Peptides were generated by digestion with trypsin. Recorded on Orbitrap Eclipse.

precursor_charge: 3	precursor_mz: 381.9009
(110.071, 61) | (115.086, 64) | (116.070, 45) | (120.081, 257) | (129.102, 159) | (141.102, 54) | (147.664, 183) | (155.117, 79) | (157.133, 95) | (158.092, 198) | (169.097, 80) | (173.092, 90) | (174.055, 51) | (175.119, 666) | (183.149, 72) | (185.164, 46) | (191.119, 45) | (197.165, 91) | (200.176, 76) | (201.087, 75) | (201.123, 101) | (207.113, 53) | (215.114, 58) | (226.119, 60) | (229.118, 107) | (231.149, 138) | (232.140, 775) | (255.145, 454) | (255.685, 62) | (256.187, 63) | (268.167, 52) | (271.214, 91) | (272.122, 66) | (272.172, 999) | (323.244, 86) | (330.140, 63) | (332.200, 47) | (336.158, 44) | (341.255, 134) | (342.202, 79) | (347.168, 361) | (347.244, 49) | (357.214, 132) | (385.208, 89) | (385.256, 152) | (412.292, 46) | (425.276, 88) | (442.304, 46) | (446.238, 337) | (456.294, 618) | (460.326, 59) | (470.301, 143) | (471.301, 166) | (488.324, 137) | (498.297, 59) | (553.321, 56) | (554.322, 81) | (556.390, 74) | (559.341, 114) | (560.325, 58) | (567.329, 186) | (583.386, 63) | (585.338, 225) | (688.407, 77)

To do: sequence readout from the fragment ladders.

The precursor, m/z 381.9009 with charge state 3+, has neutral mass 1142.681 Da.

y ions in order from the C-terminus, measured from water plus a proton (19.018):
y1 175.119: +156.101 = R
y2 272.172: +97.053 = P
y3 385.256: +113.084 = L/I
y4 456.294: +71.038 = A
y5 585.338: +129.044 = E
MH+ - last y ion: 558.35 = residues left unassigned

b fragments, read from the N-terminus, starting with one proton (1.007):
b? 341.255: +340.248 = residues left unassigned
b? 488.324: +147.069 = F
b? 688.407: +200.083 = a gap consistent with A + E

Across the two ladders, b 488.324 to the complement of y 585.338: 71.03 = A

Result: <340.248>FAEALPR, incomplete where a mass is shown. I and L are not distinguished.

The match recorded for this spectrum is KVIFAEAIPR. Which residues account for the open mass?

Gap 340.248 -> KVI (340.247)
Total: 1142.681 Da calculated, 1142.681 Da from the precursor.

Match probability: 0.99
Identified fragments: 175.119 = y1+ | 272.172 = y2+ | 385.256 = y3+ | 456.294 = y4+ | 585.338 = y5+ | 341.255 = b3+ | 488.324 = b4+ | 688.407 = b6+ | 158.092 = y1-NH3+ | 255.145 = y2-NH3+ | 567.329 = y5-H2O+ | 323.244 = b3-H2O+ | 471.301 = b4-NH3+ | 200.176 = a2+ | 460.326 = a4+ | 173.092 = int(AE-CO) | 201.087 = int(AE) | 332.200 = int(IFA) | 385.208 = int(AEAI) | 120.081 = immonium F
Probably co-isolated: IKDLLIVDGR/3 at m/z 381.24, with 232.140 = y2+ | 347.168 = y3+ | 357.214 = b3+ | 446.238 = y4+ | 470.301 = b4+ | 583.386 = b5+